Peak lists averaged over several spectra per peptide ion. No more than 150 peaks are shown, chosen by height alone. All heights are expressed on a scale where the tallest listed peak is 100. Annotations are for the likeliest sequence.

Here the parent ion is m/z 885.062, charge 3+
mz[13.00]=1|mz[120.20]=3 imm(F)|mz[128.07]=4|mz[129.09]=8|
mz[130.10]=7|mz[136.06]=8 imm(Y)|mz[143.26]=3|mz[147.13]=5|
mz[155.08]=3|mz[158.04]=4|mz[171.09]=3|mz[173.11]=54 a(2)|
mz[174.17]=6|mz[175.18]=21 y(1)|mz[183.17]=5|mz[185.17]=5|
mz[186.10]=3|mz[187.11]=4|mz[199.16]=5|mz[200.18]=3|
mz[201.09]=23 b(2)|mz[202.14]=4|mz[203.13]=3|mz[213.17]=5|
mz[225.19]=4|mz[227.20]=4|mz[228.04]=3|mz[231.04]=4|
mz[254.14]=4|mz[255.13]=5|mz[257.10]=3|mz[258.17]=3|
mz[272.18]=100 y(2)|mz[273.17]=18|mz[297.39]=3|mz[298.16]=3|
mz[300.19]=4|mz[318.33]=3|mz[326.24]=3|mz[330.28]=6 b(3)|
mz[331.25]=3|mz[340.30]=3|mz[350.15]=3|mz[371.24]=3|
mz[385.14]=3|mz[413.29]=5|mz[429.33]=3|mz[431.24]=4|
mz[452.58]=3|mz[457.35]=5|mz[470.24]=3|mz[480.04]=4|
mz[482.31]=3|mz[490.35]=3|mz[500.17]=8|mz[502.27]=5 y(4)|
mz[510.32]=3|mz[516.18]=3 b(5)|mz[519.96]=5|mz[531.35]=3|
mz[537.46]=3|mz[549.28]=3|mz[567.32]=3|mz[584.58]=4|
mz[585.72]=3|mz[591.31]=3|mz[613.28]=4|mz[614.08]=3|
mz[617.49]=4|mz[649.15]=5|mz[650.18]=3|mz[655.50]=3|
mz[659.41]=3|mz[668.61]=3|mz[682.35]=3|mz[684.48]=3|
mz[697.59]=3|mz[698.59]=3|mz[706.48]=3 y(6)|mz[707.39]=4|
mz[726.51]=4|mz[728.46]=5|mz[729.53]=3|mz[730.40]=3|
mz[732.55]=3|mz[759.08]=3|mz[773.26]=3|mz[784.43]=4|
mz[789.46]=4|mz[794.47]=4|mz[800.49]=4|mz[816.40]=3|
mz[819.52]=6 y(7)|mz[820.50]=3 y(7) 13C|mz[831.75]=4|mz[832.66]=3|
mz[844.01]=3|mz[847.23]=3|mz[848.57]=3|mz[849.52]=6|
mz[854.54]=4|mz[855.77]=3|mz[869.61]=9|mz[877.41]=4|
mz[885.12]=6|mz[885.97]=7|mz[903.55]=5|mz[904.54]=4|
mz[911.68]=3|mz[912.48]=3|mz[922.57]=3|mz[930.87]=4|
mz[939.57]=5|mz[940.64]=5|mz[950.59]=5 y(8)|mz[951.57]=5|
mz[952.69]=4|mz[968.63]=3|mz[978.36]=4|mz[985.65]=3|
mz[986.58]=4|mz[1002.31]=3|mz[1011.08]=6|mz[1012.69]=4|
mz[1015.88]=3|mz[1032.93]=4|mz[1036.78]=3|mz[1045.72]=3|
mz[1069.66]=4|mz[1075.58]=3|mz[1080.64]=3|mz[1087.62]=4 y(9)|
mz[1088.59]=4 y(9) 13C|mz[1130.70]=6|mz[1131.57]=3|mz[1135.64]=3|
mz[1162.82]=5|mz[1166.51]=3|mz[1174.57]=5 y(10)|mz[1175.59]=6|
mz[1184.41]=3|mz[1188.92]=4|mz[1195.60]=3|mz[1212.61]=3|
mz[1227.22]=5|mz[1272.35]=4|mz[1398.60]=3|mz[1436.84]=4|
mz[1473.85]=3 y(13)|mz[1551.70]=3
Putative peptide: SIEADDSLDYAAN[Deamidated]LSHMLGFDDPR
Certainty: secure, 99%
Not ruled out: -
Modifications: deamidation on N13
Backbone bonds with an ion: 12 of 23

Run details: The sample was obtained from Zea mays. How were the ions fragmented? By HCD. Expect fragment mass errors of up to 0.5 m/z.